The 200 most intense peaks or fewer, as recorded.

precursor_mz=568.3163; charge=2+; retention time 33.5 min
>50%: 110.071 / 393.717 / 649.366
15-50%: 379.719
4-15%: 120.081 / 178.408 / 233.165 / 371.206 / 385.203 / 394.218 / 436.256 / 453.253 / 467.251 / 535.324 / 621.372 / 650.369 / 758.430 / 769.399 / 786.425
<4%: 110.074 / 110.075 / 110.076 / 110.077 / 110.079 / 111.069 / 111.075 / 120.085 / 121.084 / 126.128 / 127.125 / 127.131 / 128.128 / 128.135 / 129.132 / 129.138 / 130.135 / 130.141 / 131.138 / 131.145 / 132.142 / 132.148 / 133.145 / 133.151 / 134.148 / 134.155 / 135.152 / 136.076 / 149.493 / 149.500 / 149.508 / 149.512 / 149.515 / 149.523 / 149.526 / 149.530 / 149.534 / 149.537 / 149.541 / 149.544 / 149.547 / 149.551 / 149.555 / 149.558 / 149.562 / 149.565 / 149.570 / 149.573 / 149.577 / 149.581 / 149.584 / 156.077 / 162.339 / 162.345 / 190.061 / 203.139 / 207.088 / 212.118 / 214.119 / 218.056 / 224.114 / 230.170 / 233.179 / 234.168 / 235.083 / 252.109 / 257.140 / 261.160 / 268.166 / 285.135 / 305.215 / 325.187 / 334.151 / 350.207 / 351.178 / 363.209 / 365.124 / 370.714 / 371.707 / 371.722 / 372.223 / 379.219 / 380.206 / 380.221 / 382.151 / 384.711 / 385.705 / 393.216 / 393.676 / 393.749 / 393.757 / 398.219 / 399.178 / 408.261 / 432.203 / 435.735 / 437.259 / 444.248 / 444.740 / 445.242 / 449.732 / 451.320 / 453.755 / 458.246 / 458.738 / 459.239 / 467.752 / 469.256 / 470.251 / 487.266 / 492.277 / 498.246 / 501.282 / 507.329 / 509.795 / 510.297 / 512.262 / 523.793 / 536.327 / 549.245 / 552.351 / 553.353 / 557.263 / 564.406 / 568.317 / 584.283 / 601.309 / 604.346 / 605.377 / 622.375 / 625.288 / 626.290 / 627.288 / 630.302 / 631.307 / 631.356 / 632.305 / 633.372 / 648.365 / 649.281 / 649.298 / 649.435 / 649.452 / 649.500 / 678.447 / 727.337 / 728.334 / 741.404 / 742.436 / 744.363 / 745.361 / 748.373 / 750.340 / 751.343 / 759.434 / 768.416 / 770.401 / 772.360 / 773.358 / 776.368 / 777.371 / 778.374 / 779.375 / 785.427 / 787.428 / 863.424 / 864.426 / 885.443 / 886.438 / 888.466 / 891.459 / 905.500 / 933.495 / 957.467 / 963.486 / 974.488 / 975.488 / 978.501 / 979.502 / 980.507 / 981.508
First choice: [TMTpro]-MVNHFIA (prob. 90%)
Monoisotopic mass: 1134.6180 Da | Precursor mass error: +0.0 ppm | Intensity explained: 75% | Backbone bonds with an ion: 6 of 6 | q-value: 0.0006 | Protein match: Heat shock cognate 71 kDa protein (HSPA8, P11142) | Observed mass: 1134.618 Da | Cleavage: one end was not made by the enzyme | Residues whose order the peaks leave open: none
Peaks accounted for:
m/z 110.071: immonium H
m/z 120.081: immonium F
m/z 121.084: immonium F 13C
m/z 126.128: reporter
m/z 127.125: reporter
m/z 127.131: reporter
m/z 128.128: reporter
m/z 128.135: reporter
m/z 129.132: reporter
m/z 129.138: reporter
m/z 130.135: reporter
m/z 130.141: reporter
m/z 131.138: reporter
m/z 131.145: reporter
m/z 132.142: reporter
m/z 132.148: reporter
m/z 133.145: reporter
m/z 133.151: reporter
m/z 134.148: reporter
m/z 134.155: reporter
m/z 135.152: reporter
m/z 203.139: y2
m/z 214.119: int(VN)
m/z 224.114: int(NH-CO)
m/z 233.165: int(FI-CO)
m/z 234.168: int(FI-CO) 13C
m/z 252.109: int(NH)
m/z 257.140: int(HF-CO)
m/z 261.160: int(FI)
m/z 285.135: int(HF)
m/z 305.215: cleaved tag
m/z 350.207: y3
m/z 351.178: int(VNH)
m/z 384.711: b4-H2O++
m/z 385.203: b4-NH3++
m/z 385.705: b4-NH3++ 13C
m/z 393.717: b4++
m/z 394.218: b4++ 13C
m/z 398.219: int(HFI)
m/z 399.178: int(NHF)
m/z 408.261: a1
m/z 436.256: b1
m/z 437.259: b1 13C
m/z 458.246: b5-H2O++
m/z 458.738: b5-NH3++
m/z 459.239: b5-NH3++ 13C
m/z 467.251: b5++
m/z 467.752: b5++ 13C
m/z 469.256: y4-H2O
m/z 487.266: y4
m/z 498.246: int(VNHF)
m/z 507.329: a2
m/z 512.262: int(NHFI)
m/z 523.793: b6++
m/z 535.324: b2
m/z 536.327: b2 13C
m/z 568.317: precursor++
m/z 584.283: y5-NH3
m/z 601.309: y5
m/z 621.372: a3
m/z 622.375: a3 13C
m/z 631.356: b3-H2O
m/z 649.366: b3
m/z 758.430: a4
m/z 759.434: a4 13C
m/z 768.416: b4-H2O
m/z 769.399: b4-NH3
m/z 770.401: b4-NH3 13C
m/z 786.425: b4
m/z 787.428: b4 13C
m/z 905.500: a5
m/z 933.495: b5

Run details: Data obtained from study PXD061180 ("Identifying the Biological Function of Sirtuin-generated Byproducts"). Source species: Homo sapiens. Sample conditions: strain: HCT116; material: cell lysate; extract: soluble fraction after 48-58 °C heat gradient; multiplexed treatments: water control, O-acetyl-ADP-ribose, ADP-ribose, nicotinamide, NAD, AMP (1 mM each). For digestion, trypsin was used. Mass spectrometer Orbitrap Fusion Lumos, fragmentation HCD.